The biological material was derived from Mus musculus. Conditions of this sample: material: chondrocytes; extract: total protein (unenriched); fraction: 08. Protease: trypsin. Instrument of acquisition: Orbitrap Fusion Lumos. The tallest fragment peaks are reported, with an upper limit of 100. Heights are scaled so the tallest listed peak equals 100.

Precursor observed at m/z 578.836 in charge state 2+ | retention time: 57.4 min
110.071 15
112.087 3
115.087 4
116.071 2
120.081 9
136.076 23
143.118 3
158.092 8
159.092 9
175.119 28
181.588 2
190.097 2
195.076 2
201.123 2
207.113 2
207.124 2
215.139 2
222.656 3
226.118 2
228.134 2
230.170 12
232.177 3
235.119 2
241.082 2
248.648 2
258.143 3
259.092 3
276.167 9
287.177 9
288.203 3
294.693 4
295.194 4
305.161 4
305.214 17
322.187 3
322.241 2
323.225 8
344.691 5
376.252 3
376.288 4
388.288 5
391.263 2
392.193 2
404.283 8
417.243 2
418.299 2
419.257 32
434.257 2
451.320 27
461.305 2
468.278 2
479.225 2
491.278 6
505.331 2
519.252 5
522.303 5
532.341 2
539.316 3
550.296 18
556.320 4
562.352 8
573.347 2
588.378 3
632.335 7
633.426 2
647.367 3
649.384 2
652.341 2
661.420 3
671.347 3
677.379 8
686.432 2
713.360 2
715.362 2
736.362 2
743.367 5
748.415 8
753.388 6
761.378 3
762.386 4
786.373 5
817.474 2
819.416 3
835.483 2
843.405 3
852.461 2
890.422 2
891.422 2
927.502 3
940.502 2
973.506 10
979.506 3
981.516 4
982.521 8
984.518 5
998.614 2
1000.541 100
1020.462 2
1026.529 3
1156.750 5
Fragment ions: 175.119 = y1, 305.214 = whole tag, 120.081 = imm F, 404.283 = b1, 158.092 = y1-17, 562.352 = b3, 753.388 = y7, 305.161 = y2-17, 376.288 = a1, 112.087 = imm R-17, 322.187 = y2, 661.420 = b4, 479.225 = y4-17, 633.426 = a4, 505.331 = b2, 817.474 = b6-18, 392.193 = y3-17, 652.341 = y6, 736.362 = y7-17, 835.483 = b6
Call: (tmtpro)-VTGVSSFR
Posterior probability: 0.98
Modified residues: a TMTpro tag on the N-terminus
Theoretical neutral mass: 1155.6573 Da
Share of listed intensity explained: 19%
Organism: Mus musculus
Neutral mass: 1155.657 Da
Another precursor seems to contribute: (tmtpro)-NMYEEEINETR, 3+, precursor 577.94. Ions: 276.167 = y2, 519.252 = y4, 550.296 = b2, 632.335 = y5, 713.360 = b3, 761.378 = y6, 890.422 = y7